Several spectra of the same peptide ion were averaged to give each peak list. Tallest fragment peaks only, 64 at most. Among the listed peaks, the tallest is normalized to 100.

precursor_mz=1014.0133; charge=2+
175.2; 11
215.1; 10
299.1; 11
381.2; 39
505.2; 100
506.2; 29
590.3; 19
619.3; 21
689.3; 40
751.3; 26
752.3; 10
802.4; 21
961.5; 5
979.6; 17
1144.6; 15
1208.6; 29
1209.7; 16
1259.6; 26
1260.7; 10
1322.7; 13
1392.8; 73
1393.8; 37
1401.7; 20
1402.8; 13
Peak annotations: y3 at 381.2; b5-NH3 at 505.2; b5-NH3 isotope at 506.2; b7-NH3 at 689.3; y7 at 751.3; y7 isotope at 752.3; b8-NH3 at 802.4; y9-H2O at 961.5; y9 at 979.6; b11-NH3 at 1144.6; y11 at 1208.6; y11 isotope at 1209.7; b12-NH3 at 1259.6; b12-NH3 isotope at 1260.7; y13 at 1392.8; y13 isotope at 1393.8; b14-NH3 at 1401.7; b14-NH3 isotope at 1402.8
Interpretation: QGQAHIALNDIDAAVESFK
Confidence: 0.90
Modifications: none
Molecular formula: C88H139N25O30
Theoretical neutral mass: 2026.0120 Da
Intensity explained: 86%
Bond coverage: 5 of 18
Order not shown by the fragments: Q1-I6, A7-L8, N9-D10, I11-D12, A13-E16, S17-K19

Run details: Sample source (organism): Zea mays. Fragmentation used: HCD. MS2 resolution: low (0.5 m/z tolerance).